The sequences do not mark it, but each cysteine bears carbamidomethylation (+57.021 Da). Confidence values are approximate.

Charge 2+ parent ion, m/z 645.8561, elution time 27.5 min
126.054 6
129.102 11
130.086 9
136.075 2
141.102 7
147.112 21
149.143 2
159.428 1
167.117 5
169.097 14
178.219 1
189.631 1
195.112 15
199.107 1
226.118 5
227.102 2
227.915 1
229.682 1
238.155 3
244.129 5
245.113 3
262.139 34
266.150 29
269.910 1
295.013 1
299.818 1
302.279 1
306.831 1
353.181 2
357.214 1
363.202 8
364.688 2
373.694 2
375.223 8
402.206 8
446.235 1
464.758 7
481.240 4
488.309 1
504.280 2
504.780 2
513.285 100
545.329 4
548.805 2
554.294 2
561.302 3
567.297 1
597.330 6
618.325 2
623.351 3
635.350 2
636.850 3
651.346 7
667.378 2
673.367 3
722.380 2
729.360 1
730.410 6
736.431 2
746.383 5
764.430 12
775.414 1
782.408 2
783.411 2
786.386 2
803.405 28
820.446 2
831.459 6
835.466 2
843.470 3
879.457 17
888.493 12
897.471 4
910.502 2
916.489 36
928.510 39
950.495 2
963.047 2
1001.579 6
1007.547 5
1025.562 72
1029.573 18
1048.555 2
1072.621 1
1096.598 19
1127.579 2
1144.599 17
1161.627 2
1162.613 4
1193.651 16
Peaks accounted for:
| m/z | ion |
|---|---|
| 147.112 | y1 +K |
| 262.139 | y2 +D |
| 375.223 | y3 +I |
| 488.309 | y4 +L |
| 545.329 | y5 +G |
| 730.410 | y7 +GQ |
| 831.459 | y8 +T |
| 928.510 | y9 +P |
| 464.758 | y9^2+ |
| 1025.562 | y10 +P |
| 513.285 | y10^2+ |
| 1096.598 | y11 +A |
| 548.805 | y11^2+ |
| 1193.651 | y12 +P |
| 597.330 | y12^2+ |
| 195.112 | b2 +PP |
| 266.150 | b3 +A |
| 363.202 | b4 +P |
| 561.302 | b6 +PT |
| 618.325 | b7 +G |
| 746.383 | b8 +Q |
| 803.405 | b9 +G |
| 916.489 | b10 +L |
| 1029.573 | b11 +I |
| 1144.599 | b12 +D |
| 129.102 | y1-H2O |
| 130.086 | y1-NH3 |
| 244.129 | y2-H2O |
| 245.113 | y2-NH3 |
| 357.214 | y3-H2O |
| 910.502 | y9-H2O |
| 1007.547 | y10-H2O |
| 504.280 | y10-H2O^2+ |
| 729.360 | b8-NH3 |
| 1127.579 | b12-NH3 |
| 167.117 | a2 |
| 238.155 | a3 |
| 775.414 | a9 |
| 888.493 | a10 |
| 1001.579 | a11 |
| 636.850 | precursor-H2O^2+ |
| 141.102 | int(PA-CO) |
| 169.097 | int(PA) |
| 199.107 | int(PT) |
| 353.181 | int(PPTG) |
| 481.240 | int(PPTGQ) |
| 554.294 | int(PTGQGL) |
Assignment: PPAPPTGQGLIDK, confident
Explained intensity: 83%
Backbone bonds with an ion: 12 of 12
Source protein: Uncharacterized protein (Fjoh_3420, A5FEC9)
Stretches of unproven order: none

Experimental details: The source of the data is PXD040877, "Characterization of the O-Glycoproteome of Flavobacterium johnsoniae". The sample analysed here came from Flavobacterium johnsoniae UW101. The sample: strain: UW101; extract: SDS-PAGE gel bands, trypsin digest. The protease used was trypsin. Instrument | Orbitrap Fusion Lumos.